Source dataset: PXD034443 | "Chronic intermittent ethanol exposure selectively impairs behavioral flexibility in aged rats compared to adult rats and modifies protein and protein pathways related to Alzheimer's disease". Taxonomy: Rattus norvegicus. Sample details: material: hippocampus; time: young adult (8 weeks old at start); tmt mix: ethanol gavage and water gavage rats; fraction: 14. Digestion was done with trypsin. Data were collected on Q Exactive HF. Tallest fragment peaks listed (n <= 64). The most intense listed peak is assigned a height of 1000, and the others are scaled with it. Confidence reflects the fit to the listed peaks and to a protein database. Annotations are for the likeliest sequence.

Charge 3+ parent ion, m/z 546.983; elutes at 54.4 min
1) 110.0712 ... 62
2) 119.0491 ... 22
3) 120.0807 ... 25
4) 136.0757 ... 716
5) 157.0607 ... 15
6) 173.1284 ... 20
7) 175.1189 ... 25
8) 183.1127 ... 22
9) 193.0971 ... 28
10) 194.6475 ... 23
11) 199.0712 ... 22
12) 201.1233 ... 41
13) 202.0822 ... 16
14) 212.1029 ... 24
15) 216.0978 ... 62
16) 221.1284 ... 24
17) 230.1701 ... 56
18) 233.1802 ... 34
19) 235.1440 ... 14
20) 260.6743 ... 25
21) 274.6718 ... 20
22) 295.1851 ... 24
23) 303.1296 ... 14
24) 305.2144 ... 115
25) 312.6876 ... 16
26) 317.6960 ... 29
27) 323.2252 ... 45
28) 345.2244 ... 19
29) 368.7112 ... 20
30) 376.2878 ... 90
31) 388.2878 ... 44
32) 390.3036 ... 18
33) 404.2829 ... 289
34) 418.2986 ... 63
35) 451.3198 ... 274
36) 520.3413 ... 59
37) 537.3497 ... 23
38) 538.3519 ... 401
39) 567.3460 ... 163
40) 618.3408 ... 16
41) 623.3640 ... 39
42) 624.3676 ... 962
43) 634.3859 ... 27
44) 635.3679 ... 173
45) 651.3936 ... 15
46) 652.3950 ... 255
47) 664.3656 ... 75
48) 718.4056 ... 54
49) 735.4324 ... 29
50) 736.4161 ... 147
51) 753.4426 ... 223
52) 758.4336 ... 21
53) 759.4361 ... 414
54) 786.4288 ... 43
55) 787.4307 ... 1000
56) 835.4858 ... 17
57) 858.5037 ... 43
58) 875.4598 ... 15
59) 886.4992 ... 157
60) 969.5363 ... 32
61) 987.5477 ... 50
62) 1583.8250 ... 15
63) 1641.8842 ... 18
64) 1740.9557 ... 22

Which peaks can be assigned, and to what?
451.3198	y1+ +K(tmtpro)
538.3519	y2+ +S
652.3950	y3+ +N
753.4426	y4+ +T
404.2829	b1+ +(tmtpro)-V
567.3460	b2+ +Y
624.3676	b3+ +G
787.4307	b4+ +Y
886.4992	b5+ +V
987.5477	b6+ +T
520.3413	y2-H2O+
260.6743	y2-H2O++
634.3859	y3-H2O+
635.3679	y3-NH3+
317.6960	y3-H2O++
735.4324	y4-H2O+
736.4161	y4-NH3+
368.7112	y4-NH3++
835.4858	y5-NH3+
969.5363	b6-H2O+
376.2878	a1+
759.4361	a4+
858.5037	a5+
173.1284	VT-CO internal
183.1127	VT-H2O internal
201.1233	VT internal
202.0822	NS internal
216.0978	TN internal
303.1296	TNS internal
136.0757	imm Y
305.2144	cleaved tag

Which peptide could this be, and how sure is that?
(tmtpro)-VYGYVTNSK(tmtpro)
P(correct): 0.99

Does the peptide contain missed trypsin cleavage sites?
No site was missed.